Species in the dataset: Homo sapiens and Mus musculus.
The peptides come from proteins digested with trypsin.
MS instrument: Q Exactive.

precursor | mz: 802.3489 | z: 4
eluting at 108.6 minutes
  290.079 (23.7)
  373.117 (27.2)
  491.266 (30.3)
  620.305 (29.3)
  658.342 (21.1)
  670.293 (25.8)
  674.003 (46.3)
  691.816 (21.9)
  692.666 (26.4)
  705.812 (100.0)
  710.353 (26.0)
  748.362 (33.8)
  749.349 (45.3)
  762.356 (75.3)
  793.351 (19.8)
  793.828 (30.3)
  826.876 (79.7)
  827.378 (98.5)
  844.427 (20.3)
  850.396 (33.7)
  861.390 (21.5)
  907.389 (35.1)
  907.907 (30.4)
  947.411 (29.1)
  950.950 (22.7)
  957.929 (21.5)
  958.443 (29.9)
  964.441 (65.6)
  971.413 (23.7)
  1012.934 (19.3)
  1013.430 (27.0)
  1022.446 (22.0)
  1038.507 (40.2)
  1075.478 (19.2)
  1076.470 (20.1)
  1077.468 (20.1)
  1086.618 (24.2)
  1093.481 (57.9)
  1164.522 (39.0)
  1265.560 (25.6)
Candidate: TKC(cam)DRWSGFSGGAIEC(cam)ETAENTEEC(cam)IAK
Certainty: probable, 90%
Molecular formula: C131H204N38O50S3
Calculated monoisotopic mass: 3205.3751 Da
Bond coverage: 12 of 27
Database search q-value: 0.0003
Protein match: Serotransferrin (TF, Q29443)
Measured neutral mass: 3205.366 Da
Fragment ions: 290.079 [internal EC(cam)], 491.266 [y4], 620.305 [y5], 670.293 [b12²⁺], 705.812 [b13²⁺], 749.349 [y6], 762.356 [b14²⁺], 826.876 [b15²⁺], 827.378 [b15²⁺ 13C], 850.396 [y7], 947.411 [y8-NH3], 964.441 [y8], 971.413 [b17²⁺], 1012.934 [b18-H2O²⁺], 1013.430 [b18-NH3²⁺], 1075.478 [y9-H2O], 1093.481 [y9], 1164.522 [y10], 1265.560 [y11]